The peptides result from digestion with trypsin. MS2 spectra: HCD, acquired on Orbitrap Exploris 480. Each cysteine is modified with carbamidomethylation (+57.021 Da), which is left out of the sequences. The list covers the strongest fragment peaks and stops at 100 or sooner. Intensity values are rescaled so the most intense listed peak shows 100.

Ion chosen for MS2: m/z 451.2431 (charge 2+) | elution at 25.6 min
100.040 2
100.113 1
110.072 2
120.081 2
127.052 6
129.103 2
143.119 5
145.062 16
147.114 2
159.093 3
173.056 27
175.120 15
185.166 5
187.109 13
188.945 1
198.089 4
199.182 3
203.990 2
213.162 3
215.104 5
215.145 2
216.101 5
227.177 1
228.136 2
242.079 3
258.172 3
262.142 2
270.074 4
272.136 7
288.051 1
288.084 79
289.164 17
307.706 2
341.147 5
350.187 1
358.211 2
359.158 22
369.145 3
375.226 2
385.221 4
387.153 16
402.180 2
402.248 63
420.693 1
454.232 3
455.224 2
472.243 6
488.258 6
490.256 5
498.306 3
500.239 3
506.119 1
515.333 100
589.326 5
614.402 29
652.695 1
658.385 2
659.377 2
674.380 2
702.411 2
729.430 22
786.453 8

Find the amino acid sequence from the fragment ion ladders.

The precursor, m/z 451.2431 with charge state 2+, has neutral mass 900.472 Da.

Here is the y series, read from the C-terminus and starting from water plus a proton (19.018):
y1 175.120: +156.102 = R
y2 289.164: +114.044 = N
y3 402.248: +113.084 = L/I
y4 515.333: +113.085 = L/I
y5 614.402: +99.069 = V
y6 729.430: +115.028 = D
y7 786.453: +57.023 = G
Final y -> MH+: 115.03 = a gap consistent with D

Starting from a proton (1.007), the b series reads from the N-terminus:
b2 173.056: +172.049 = a mass that would fit D + G
b3 288.084: +115.028 = D
b4 387.153: +99.069 = V
b5 500.239: +113.086 = L/I
Delta (MH+ - H2O - last b): 383.23 = a gap of unknown composition

So far the sequence reads <gap 115.03>GDVLLNR, with masses in place of the unread parts. L is written for L/I.

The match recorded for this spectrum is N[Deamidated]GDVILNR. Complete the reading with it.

The gap of 115.03 is N[Deamidated], calculated 115.027.
The whole peptide comes to 900.466 Da, against 900.472 measured.

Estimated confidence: 0.99
Fragment matches:
145.062 → a2
173.056 → b2
175.120 → y1
185.166 → internal-VI-CO
187.109 → internal-DV-CO
199.182 → internal-IL-CO
213.162 → internal-VI
215.104 → internal-DV
227.177 → internal-IL
228.136 → internal-LN
258.172 → y4^2+
270.074 → b3-H2O
272.136 → y2-NH3
288.084 → b3
289.164 → y2
307.706 → y5^2+
359.158 → a4
369.145 → b4-H2O
385.221 → y3-NH3
387.153 → b4
402.248 → y3
472.243 → a5
498.306 → y4-NH3
500.239 → b5
515.333 → y4
614.402 → y5
729.430 → y6
786.453 → y7